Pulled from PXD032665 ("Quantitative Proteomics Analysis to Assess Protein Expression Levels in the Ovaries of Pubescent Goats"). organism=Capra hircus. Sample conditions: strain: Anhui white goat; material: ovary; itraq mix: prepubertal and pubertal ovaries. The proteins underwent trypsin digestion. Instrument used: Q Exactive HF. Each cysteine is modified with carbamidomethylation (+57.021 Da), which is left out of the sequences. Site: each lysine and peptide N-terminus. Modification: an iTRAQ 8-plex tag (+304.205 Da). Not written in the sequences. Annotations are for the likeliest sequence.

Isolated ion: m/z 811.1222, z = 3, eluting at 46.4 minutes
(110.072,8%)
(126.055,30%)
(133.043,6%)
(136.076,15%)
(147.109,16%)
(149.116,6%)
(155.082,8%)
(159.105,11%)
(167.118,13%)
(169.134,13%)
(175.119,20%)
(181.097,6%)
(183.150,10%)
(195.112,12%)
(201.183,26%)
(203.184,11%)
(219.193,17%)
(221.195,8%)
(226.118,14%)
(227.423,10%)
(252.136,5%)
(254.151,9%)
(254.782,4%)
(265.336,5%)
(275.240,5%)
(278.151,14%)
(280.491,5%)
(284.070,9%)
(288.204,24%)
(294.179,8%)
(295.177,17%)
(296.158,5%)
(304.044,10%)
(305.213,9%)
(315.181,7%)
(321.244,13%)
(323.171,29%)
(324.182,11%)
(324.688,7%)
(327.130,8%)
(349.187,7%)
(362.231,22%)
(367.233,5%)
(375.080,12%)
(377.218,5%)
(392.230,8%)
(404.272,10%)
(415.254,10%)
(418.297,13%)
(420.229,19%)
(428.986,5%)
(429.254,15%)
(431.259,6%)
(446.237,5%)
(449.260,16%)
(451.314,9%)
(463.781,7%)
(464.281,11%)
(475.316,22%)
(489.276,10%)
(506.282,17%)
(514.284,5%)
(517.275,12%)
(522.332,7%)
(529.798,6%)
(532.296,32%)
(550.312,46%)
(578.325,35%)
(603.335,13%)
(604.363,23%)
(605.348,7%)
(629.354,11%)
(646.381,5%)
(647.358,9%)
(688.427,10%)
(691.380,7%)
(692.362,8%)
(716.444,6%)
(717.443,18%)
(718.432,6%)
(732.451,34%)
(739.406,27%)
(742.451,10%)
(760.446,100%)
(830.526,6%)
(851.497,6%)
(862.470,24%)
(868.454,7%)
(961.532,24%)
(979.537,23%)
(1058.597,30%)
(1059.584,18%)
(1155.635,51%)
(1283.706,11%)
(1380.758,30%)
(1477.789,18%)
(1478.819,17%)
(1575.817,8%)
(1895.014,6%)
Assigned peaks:
b5 760.446
y11 1155.635
b3 550.312
y11^2 578.325
b3-18 532.296
y10 1058.597
y14 1380.758
internal PPGA 323.171
y15^2 739.406
y2 288.204
y8 862.470
y9 961.532
b1 362.231
y1 175.119
y15 1477.789
b2 449.260
internal PGA 226.118
internal PPPPGA 517.275
b4-18 629.354
y13 1283.706
b5-18 742.451
tag ion 305.213
b4 647.358
internal PVG 254.151
internal PPV 294.179
y6 692.362
internal PPPG 349.187
y10^2 529.798
b2-18 431.259
internal PVGL 367.233
internal PPG 252.136
Sequences that fit:
1. GSTPLPPPPGAPPVGLSTSEIR (99%)
Monoisotopic mass: 2430.3425 Da
Mass error: +0.9 ppm
Explained intensity: 46%
Bonds covered: 15 of 21
Neutral mass: 2430.345 Da